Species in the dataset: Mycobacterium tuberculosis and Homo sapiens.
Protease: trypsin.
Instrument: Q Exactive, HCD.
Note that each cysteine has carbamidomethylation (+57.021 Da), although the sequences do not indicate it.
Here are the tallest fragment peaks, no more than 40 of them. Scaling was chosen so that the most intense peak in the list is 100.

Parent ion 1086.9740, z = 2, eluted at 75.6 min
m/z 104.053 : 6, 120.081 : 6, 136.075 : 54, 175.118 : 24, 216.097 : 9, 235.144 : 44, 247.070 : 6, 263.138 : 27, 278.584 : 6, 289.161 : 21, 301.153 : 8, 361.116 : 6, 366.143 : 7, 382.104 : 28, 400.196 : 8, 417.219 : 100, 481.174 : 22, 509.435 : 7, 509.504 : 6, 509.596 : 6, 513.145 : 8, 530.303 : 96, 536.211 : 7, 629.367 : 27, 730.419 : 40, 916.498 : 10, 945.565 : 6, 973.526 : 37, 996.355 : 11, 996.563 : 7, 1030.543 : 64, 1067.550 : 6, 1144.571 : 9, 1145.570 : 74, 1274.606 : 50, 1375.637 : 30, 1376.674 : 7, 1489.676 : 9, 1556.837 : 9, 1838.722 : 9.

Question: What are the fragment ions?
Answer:
* 417.219 = y3
* 530.303 = y4
* 1030.543 = y9
* 136.075 = imm. Y
* 235.144 = a2
* 730.419 = y6
* 973.526 = y8
* 263.138 = b2
* 629.367 = y5
* 175.118 = y1
* 289.161 = y2
* 916.498 = y7
* 216.097 = internal NT
* 400.196 = y3-NH3
* 104.053 = imm. M

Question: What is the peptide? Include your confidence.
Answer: VYCDM(+15.99)NTENGGWTVIQNR
Posterior probability: 0.99

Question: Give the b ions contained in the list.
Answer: b2.

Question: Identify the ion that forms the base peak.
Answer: m/z 417.219: y3, the last 3 residues (QNR), charge 1+.

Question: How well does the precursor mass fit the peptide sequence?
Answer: Calc. m/z 1086.9755, error -1.4 ppm.